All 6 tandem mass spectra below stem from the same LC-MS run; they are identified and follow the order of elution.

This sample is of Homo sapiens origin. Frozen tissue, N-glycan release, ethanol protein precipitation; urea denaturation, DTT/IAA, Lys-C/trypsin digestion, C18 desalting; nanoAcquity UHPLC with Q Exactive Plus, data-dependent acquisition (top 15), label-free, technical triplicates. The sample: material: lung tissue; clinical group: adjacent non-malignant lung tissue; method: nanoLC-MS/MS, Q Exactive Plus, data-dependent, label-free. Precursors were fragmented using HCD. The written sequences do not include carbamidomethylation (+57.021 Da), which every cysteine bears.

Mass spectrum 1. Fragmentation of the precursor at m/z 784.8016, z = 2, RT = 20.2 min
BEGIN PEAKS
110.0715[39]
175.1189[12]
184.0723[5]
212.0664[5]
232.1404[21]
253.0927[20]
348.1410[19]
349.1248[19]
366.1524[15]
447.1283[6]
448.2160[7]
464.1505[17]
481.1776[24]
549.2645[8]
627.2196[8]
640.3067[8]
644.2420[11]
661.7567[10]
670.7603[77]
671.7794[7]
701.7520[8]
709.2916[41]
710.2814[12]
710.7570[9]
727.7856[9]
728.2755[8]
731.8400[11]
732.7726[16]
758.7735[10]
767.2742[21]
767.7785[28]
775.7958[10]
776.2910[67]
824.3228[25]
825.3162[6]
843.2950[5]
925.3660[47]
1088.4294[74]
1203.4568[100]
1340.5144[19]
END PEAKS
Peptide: NNHN(+0.98)YTDCTSEGR (firm, 99%)
PTMs: deamidation on N4
Error: -4.5 ppm
Assignments: 110.07: immonium H | 175.12: y1 | 212.07: b2-NH3 | 232.14: y2 | 253.09: int(HN(+0.98)) | 348.14: b3-H2O | 349.12: b3-NH3 | 366.15: b3 | 448.22: y4 | 464.15: b4-NH3 | 481.18: b4 | 549.26: y5 | 627.22: b5-NH3 | 644.24: b5 | 661.76: y11-H2O²⁺ | 670.76: y11²⁺ | 709.29: y6 | 727.79: y12²⁺ | 775.80: p-H2O²⁺ | 776.29: p-NH3²⁺ | 824.32: y7 | 843.30: b7-NH3 | 925.37: y8 | 1088.43: y9 | 1203.46: y10 | 1340.51: y11

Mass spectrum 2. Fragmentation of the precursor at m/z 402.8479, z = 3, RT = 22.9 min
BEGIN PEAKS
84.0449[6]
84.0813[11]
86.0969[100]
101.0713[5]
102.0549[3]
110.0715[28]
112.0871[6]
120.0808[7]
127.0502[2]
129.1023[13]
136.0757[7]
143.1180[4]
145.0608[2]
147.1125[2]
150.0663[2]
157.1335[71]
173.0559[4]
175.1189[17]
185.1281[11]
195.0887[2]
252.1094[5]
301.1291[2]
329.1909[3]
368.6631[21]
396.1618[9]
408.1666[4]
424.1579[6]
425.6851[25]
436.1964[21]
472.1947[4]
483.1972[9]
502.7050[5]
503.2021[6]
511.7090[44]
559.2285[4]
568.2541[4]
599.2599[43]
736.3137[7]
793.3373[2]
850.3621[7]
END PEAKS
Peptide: ALGDGGHYTCR (firm, 99%)
PTMs: only the fixed ones
Error: -2.4 ppm
Assignments: 86.10: immonium L/I | 110.07: immonium H | 112.09: immonium R-NH3 | 136.08: immonium Y | 145.06: int(GD-CO) | 157.13: a2 | 173.06: int(GD) | 175.12: y1 | 185.13: b2 | 195.09: int(GH) | 252.11: int(GGH) | 301.13: int(HY) | 368.66: y5²⁺ | 425.69: y7²⁺ | 436.20: y3 | 483.20: y8²⁺ | 502.71: y9-H2O²⁺ | 503.20: y9-H2O²⁺ M+1 | 511.71: y9²⁺ | 568.25: y10²⁺ | 599.26: y4 | 736.31: y5 | 793.34: y6 | 850.36: y7

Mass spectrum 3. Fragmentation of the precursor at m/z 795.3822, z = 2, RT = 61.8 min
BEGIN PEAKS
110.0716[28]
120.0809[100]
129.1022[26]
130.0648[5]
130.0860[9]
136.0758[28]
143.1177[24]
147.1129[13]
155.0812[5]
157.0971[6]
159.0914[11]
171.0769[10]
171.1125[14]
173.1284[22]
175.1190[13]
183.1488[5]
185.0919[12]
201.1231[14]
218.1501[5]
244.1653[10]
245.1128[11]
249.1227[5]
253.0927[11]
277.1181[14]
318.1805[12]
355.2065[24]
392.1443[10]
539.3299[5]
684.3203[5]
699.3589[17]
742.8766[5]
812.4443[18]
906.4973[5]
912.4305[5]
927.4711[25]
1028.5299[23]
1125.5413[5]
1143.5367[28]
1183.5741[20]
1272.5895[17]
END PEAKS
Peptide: GLFEDTN(+0.98)LCAIHAK (firm, 99%)
PTMs: deamidation on N7
Error: -3.6 ppm
Assignments: 110.07: immonium H | 120.08: immonium F | 129.10: y1-H2O | 130.09: y1-NH3 | 143.12: a2 | 147.11: y1 | 171.11: b2 | 201.12: y2-NH3 | 218.15: y2 | 249.12: int(FE-CO) | 277.12: int(FE) | 318.18: b3 | 355.21: y3 | 392.14: int(FED) | 539.33: y5 | 699.36: y6 | 812.44: y7 | 927.47: y8 | 1125.54: y10-H2O | 1143.54: y10 | 1272.59: y11

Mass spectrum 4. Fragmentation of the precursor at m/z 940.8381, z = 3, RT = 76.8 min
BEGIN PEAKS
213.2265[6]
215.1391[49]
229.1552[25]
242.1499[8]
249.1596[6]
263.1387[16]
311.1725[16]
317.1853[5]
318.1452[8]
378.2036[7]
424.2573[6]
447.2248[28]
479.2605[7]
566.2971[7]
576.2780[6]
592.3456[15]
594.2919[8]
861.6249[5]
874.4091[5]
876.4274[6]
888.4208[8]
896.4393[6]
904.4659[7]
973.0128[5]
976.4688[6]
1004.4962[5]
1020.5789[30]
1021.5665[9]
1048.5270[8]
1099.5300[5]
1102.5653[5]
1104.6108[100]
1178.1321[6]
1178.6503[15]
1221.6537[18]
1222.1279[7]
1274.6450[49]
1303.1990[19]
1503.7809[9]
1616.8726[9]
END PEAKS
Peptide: TIYSFPAPNVILTKPEVSEGTEVTVK as its M+1 isotope (good, 90%)
PTMs: none
Assignments: 215.14: b2 | 229.16: y2-NH3 | 311.17: int(PNV) | 378.20: b3 | 424.26: int(PNVI) | 447.22: b4-H2O | 479.26: int(PAPNV) | 592.35: int(PAPNVI) | 594.29: b5-H2O | 1020.58: y19²⁺ | 1104.61: y21²⁺ | 1178.13: y22²⁺ | 1221.65: y23²⁺ | 1274.65: y12 | 1303.20: y24²⁺ | 1503.78: y14 | 1616.87: y15

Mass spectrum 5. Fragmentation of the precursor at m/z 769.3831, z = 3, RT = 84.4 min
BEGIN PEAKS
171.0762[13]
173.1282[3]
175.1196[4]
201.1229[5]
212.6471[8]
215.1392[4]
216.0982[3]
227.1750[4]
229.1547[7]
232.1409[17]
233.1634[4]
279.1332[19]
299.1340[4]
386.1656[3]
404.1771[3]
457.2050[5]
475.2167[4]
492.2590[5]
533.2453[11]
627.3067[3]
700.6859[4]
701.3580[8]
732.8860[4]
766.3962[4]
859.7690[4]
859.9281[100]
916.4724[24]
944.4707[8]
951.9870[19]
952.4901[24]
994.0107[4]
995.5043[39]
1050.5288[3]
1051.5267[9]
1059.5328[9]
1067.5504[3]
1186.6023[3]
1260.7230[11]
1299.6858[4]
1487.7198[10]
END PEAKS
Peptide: STQSAIPYALRVELEDWN(+0.98)GR (good, 90%)
PTMs: deamidation on N18
Error: -2.8 ppm
Assignments: 171.08: b2-H2O | 175.12: y1 | 216.10: int(QS) | 232.14: y2 | 299.13: b3-H2O | 386.17: b4-H2O | 404.18: b4 | 457.21: b5-H2O | 475.22: b5 | 533.25: y4 | 859.93: y14²⁺ | 916.47: y15²⁺ | 951.99: y16²⁺ | 952.49: y16²⁺ M+1 | 995.50: y17²⁺ | 1050.53: y18-H2O²⁺ | 1059.53: y18²⁺

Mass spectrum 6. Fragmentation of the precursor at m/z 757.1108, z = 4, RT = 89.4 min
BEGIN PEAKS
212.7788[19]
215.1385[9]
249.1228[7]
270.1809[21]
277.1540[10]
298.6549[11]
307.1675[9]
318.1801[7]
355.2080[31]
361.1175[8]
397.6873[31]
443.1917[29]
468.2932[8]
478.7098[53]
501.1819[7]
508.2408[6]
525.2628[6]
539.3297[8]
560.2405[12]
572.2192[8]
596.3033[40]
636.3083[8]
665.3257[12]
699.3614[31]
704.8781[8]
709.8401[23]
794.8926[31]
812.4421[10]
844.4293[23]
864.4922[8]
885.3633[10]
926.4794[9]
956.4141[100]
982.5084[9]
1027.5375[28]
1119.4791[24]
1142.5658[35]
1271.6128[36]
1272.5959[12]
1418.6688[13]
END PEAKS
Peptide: (+42.01)-M(+15.99)ALQEACEAYLVGLFEDTNLCAIHAK (firm, 99%)
PTMs: acetylation on the N-terminus and oxidation on M1
Error: +3.6 ppm
Assignments: 270.18: int(LVG) | 318.18: int(GLF) | 355.21: y3 | 361.12: int(EAC) | 468.29: y4 | 539.33: y5 | 636.31: y11²⁺ | 699.36: y6 | 709.84: y12²⁺ | 794.89: y14²⁺ | 812.44: y7 | 844.43: y15²⁺ | 926.48: y8 | 982.51: y17²⁺ | 1027.54: y9 | 1142.57: y10 | 1271.61: y11 | 1418.67: y12